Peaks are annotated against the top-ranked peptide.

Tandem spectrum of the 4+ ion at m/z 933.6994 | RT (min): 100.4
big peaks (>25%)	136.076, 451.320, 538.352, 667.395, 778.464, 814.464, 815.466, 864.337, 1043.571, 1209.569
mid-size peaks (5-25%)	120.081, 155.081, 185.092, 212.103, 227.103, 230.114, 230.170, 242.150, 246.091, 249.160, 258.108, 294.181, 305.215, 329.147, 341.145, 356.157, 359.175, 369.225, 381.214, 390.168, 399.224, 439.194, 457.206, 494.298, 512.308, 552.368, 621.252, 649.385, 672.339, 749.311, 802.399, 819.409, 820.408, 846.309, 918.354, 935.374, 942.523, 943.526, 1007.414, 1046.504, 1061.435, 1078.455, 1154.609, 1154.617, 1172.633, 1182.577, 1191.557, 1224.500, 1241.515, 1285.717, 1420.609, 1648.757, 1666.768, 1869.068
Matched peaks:
mz,ion
451.320,y1 +K(tmtpro)
538.352,y2 +S
667.395,y3 +E
814.464,y4 +F
942.523,y5 +Q
1043.571,y6 +T
185.092,b2 +SP
399.224,b4 +LT
512.308,b5 +I
672.339,b6 +C(cam)
819.409,b7 +F
649.385,y3-18
1154.609,y7-17
381.214,b4-18
494.298,b5-18
155.081,int PG
212.103,int QT-18
227.103,int PE
230.114,int QT
242.150,int IQ
258.108,int DAA
329.147,int DAAA
356.157,int PGSN
390.168,int PEY
457.206,int PGSNT
120.081,Imm-F
136.076,Imm-Y
305.215,tag ion
Plausible peptides:
* SPLTIC(cam)FPEYPGSNTYEDAAAYIQTQFESK(tmtpro): 90%
Modifications: carbamidomethylation on C6 and a TMTpro tag on K30
Molecular formula: C162[13C]7H248N36[15N]2O55S
Calculated mass: 3730.7673 Da
Precursor error: +0.3 ppm
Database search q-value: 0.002
Protein match: Guanine nucleotide-binding protein G(o) subunit alpha (Gnao1, P59215)
Order taken from the database: S1-P2, L3-T4, P8-Q24

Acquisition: Organism: Rattus norvegicus. The sample: material: hippocampus; time: young adult (8 weeks old at start); tmt mix: ethanol gavage and water gavage rats; fraction: 23. Digested with trypsin. Instrument for these spectra: Q Exactive HF.